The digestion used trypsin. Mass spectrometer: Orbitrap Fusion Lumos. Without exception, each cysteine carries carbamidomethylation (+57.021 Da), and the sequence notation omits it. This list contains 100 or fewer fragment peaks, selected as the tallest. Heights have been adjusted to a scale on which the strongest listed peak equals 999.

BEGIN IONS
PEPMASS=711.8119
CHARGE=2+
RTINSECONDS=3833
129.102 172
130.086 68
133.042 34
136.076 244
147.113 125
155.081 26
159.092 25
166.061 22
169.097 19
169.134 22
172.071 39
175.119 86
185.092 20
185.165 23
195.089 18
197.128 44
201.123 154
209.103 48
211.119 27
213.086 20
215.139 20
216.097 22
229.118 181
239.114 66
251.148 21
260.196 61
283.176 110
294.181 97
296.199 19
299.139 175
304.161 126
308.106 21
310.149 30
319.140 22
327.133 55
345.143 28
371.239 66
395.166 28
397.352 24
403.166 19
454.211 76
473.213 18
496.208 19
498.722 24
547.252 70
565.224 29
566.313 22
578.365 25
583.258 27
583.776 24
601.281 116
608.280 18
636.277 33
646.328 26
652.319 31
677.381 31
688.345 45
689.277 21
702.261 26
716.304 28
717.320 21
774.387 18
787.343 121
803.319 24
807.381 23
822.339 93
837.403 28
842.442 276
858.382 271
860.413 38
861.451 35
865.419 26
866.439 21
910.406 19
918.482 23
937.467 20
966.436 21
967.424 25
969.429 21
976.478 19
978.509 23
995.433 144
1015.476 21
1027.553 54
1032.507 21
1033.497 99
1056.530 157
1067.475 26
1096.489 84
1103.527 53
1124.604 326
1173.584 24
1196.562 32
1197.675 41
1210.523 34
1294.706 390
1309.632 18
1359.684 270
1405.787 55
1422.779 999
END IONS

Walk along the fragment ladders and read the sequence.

Converting the precursor at m/z 711.8119 (2+) to neutral mass gives 1421.609 Da.

For the y series, read from the C-terminus and start from water plus a proton (19.018):
y1 147.113: +128.095 = K
y2 294.181: +147.068 = F
y3 454.211: +160.030 = C(+57.02)
y4 601.281: +147.070 = F
y5 716.304: +115.023 = D
y6 787.343: +71.039 = A
y7 858.382: +71.039 = A
y8 995.433: +137.051 = H
y9 1096.489: +101.056 = T
Subtract the last y ion from the whole peptide (MH+): 326.13 = maybe Y + Y

Series: b; read from: N-terminus; start: a proton (1.007):
b2 327.133: +326.126 = maybe Y + Y
b? 636.277: +309.144 = residues not identified by this step
b? 822.339: +186.062 = a gap consistent with W, or A + D, or E + G

Sequence with mass gaps: (326.126 Da)THAADFCFK.

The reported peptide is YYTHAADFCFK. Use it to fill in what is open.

326.126 Da is YY, whose residues add up to 326.127.
Its calculated mass is 1421.607 Da, and the precursor gives 1421.609.

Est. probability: 99%
Ion assignments:
mz,ion
858.382,y7
136.076,immonium Y
299.139,a2
129.102,y1-H2O
995.433,y8
147.113,y1
787.343,y6
601.281,y4
294.181,y2
822.339,b7
1096.489,y9
454.211,y3
130.086,y1-NH3
327.133,b2
133.042,immonium C(cam)
636.277,b5
310.149,int(THA)
565.224,b9(2+)
395.166,int(HAAD)
716.304,y5
473.213,int(YTHA)
608.280,a5